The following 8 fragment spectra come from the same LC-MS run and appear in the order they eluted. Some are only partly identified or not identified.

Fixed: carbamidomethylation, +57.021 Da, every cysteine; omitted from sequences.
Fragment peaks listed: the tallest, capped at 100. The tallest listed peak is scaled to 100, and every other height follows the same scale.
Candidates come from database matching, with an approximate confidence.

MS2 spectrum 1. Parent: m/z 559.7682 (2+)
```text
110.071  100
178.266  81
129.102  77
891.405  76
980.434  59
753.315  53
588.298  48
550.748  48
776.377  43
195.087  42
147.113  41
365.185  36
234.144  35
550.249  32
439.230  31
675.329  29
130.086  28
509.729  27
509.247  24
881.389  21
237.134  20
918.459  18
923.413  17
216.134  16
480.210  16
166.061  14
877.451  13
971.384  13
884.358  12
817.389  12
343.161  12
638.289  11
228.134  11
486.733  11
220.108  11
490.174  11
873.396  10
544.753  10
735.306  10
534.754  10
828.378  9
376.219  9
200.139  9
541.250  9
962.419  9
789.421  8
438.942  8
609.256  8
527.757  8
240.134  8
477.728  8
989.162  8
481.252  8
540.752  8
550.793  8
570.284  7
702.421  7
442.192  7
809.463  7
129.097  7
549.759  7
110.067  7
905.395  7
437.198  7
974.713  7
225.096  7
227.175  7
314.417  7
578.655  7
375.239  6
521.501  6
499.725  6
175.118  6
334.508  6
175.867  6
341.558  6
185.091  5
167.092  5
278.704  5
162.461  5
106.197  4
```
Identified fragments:
y1-18	129.102
y1-17	130.086
y1	147.113
a3	200.139
b3	228.134
b4	343.161
y3	376.219
y8-18(2+)	437.198
int(PDTQ)	442.192
y9-18(2+)	486.733
y5-18	570.284
y5	588.298
y6	675.329
y7	776.377
y8-18	873.396
y8	891.405
Interpretation: AGVDTSPDTQK
Assignment confidence: near certain
Runners-up: none in contention
Apparently also in the isolation window: HGSNIEDMSK (2+), giving b2 195.087, y2 234.144, y3 365.185, y4 480.210, b5 509.247, y5 609.256, b6 638.289, b7 753.315, b8 884.358, y8 923.413, b9 971.384, y9 980.434

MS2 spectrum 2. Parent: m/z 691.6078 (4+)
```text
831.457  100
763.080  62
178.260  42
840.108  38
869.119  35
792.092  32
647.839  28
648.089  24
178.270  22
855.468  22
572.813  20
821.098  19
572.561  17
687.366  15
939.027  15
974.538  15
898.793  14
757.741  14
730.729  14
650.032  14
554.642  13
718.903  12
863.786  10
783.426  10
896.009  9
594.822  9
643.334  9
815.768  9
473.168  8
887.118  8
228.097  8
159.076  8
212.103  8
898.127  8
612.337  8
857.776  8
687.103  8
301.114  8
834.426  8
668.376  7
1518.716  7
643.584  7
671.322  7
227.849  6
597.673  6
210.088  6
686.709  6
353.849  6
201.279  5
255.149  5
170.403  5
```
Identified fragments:
b2	159.076
int(PN)	212.103
b3-18	228.097
y16(3+)	554.642
y19(3+)	650.032
y12(2+)	668.376
prec-18(4+)	687.103
y13(2+)	718.903
y21(3+)	730.729
y22(3+)	763.080
y23(3+)	792.092
y24(3+)	821.098
y16(2+)	831.457
y25(3+)	840.108
y26(3+)	869.119
y27(3+)	898.127
y18(2+)	939.027
y19(2+)	974.538
Interpretation: ASSGSSPNQASKPGATLTSQPRPPVQGR
Assignment confidence: very likely
Runners-up: none in contention

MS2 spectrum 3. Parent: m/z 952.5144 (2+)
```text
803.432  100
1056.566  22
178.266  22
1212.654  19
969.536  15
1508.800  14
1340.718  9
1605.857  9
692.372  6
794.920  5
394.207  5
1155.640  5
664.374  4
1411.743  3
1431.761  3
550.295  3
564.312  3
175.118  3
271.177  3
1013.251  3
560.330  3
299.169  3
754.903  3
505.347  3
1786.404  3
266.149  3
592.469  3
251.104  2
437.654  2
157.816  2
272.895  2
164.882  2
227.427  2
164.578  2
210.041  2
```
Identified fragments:
y1	175.118
int(APP)	266.149
a4	271.177
b4	299.169
int(PPAQ)	394.207
int(PPAQGV)	550.295
b7	564.312
a8	664.374
b8	692.372
y15(2+)	754.903
y16-17(2+)	794.920
y16(2+)	803.432
y9	969.536
y10	1056.566
y11	1155.640
y12	1212.654
y13	1340.718
y14	1411.743
y15	1508.800
y16	1605.857
Interpretation: LGGAPPAQGVSPSPSAILER
Assignment confidence: very likely
Runners-up: none in contention

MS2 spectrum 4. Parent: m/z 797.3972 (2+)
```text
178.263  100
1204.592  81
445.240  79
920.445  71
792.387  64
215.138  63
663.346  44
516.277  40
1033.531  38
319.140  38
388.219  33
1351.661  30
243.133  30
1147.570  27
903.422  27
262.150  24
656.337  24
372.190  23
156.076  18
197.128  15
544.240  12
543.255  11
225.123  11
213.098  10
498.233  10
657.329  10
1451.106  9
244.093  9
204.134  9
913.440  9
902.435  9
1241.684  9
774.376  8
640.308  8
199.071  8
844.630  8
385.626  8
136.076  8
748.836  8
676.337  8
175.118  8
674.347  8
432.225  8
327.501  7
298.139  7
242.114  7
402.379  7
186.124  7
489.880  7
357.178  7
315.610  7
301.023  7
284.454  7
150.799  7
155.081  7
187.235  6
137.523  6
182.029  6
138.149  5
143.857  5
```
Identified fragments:
int(GP)	155.081
y2-18	186.124
y2	204.134
a2	215.138
b2-18	225.123
int(GPS)	242.114
b2	243.133
int(FGN)	319.140
b3-18	372.190
y4	388.219
int(LFGN)	432.225
y5	445.240
y6	516.277
b5-18	543.255
b5-17	544.240
b6-18	656.337
b6-17	657.329
y7	663.346
b6	674.347
y13(2+)	676.337
y8-18	774.376
y8	792.387
y9-18	902.435
y9-17	903.422
b8-18	913.440
y9	920.445
y10	1033.531
y11	1147.570
y12	1204.592
y13	1351.661
Interpretation: ELFGNLQEFAGPSGK
Assignment confidence: near certain
Runners-up: none in contention

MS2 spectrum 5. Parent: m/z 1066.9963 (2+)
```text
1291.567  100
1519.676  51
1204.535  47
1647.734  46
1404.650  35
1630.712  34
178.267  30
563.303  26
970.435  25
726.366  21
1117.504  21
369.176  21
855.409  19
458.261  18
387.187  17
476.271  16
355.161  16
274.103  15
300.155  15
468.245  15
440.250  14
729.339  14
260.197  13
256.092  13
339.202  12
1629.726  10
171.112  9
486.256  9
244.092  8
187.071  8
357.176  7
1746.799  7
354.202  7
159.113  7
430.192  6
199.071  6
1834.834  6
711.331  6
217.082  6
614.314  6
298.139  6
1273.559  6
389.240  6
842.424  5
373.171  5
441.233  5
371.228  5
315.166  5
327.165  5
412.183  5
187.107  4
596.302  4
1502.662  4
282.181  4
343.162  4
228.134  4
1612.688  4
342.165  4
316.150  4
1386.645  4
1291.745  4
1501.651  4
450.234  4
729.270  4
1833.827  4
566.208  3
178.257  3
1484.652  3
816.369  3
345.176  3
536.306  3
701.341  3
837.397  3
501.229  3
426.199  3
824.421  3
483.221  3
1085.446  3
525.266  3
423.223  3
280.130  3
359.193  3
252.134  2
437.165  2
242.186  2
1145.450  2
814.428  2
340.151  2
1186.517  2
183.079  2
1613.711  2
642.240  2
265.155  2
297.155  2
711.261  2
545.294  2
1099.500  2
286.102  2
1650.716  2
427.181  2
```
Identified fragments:
int(SV-28)	159.113
b2	171.112
int(GE)	187.071
int(SV)	187.107
int(ES-18)	199.071
int(ES)	217.082
int(VQ)	228.134
y2-18	242.186
int(QD)	244.092
int(GES-18)	256.092
y2	260.197
int(GES)	274.103
int(SVQ-18)	297.155
int(ESV-18)	298.139
b3	300.155
int(SVQ)	315.166
int(ESV)	316.150
int(VQD)	343.162
int(QDL)	357.176
a4	359.193
b4-18	369.176
y3-18	371.228
int(GESV)	373.171
b4	387.187
y3	389.240
int(SVQD)	430.192
int(SSFD)	437.165
y4-18	458.261
b5-18	468.245
y4	476.271
b5	486.256
y5-18	545.294
y5	563.303
b6-18	596.302
b6	614.314
a7	701.341
b7-18	711.331
y6	726.366
b7	729.339
a8	814.428
b8-18	824.421
y7-18	837.397
b8	842.424
y7	855.409
y8	970.435
y9-18	1099.500
y9	1117.504
y10-18	1186.517
y10	1204.535
y11-18	1273.559
y11	1291.567
y12-18	1386.645
y12	1404.650
y13-17	1502.662
y13	1519.676
y14-18	1629.726
y14-17	1630.712
y14	1647.734
y15	1746.799
y16	1833.827
y16 M+1	1834.834
Interpretation: LGESVQDLSSFDEYSSELK
Assignment confidence: near certain
Runners-up: none in contention

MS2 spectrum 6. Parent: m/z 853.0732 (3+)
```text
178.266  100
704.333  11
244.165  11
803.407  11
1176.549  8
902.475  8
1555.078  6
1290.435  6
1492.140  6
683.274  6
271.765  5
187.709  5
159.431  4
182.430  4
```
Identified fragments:
y2	244.165
y7	704.333
y8	803.407
y9	902.475
y11	1176.549
Interpretation: SQTESMLISGYALNCVVGSQGMPK
Assignment confidence: toss-up
Runners-up: none in contention

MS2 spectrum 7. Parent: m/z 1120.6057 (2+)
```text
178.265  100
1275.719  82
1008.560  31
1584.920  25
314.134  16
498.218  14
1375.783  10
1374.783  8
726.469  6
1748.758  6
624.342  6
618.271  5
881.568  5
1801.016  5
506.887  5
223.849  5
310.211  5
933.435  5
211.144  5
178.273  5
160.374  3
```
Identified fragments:
int(PI)	211.144
int(PIV)	310.211
int(PTD)	314.134
int(PSPTD)	498.218
y10	1008.560
y13	1275.719
y14	1374.783
y14 M+1	1375.783
y16	1584.920
y18	1801.016
Interpretation: ASPSPTDPIVPAVPIGPPPAGFR
Assignment confidence: toss-up
Runners-up: none in contention

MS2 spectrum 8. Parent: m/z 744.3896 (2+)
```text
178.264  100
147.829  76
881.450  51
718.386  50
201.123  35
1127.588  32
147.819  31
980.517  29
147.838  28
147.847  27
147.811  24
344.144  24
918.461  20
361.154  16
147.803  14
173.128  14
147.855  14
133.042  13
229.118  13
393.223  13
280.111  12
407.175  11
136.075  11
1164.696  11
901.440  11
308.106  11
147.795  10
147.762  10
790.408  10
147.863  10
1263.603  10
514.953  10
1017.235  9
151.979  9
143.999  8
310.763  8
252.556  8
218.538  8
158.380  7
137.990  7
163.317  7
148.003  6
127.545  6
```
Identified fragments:
a2	201.123
b2	229.118
b3	344.144
y6	790.408
y7-17	901.440
y7	918.461
y9-17	1127.588
Interpretation: DLDLIQTWNLEK
Assignment confidence: very likely
Runners-up: none in contention

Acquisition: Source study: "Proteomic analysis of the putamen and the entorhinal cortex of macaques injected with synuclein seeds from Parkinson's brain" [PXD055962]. Cleaved with trypsin. Fragmentation by HCD; spectra measured on Orbitrap Fusion Lumos.